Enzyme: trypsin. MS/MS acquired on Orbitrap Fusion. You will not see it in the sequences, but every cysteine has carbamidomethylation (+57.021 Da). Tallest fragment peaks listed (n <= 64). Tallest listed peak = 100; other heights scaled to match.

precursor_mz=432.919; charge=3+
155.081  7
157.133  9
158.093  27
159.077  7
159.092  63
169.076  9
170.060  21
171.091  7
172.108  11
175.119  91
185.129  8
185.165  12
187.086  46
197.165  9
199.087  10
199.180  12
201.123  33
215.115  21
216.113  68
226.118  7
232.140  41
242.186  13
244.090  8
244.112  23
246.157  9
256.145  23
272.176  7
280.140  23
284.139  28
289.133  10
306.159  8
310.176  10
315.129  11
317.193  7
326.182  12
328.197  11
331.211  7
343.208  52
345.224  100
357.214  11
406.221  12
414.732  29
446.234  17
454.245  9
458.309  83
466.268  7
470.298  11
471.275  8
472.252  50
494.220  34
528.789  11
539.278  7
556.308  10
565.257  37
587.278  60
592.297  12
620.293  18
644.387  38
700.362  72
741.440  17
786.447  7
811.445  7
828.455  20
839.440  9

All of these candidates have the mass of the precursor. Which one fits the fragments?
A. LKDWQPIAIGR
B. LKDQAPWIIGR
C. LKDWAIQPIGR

The answer is B. The matched b and y ions number 5 for A, 10 for B and 5 for C.

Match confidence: 99%
Ion assignments:
mz,ion
158.093,y1-NH3
159.092,W immonium
175.119,y1
215.115,y2-NH3
232.140,y2
242.186,b2
315.129,int DQA
328.197,y3-NH3
345.224,y3
357.214,b3
458.309,y4
539.278,b5-NH3
556.308,b5
644.387,y5
741.440,y6
811.445,a7
839.440,b7
Probable second peptide in the scan: GWDLKIDEPAR, charge 3, m/z 433.90; its peaks: y2 246.157, y3 343.208, y4 472.252, y5 587.278, y6 700.362, y7 828.455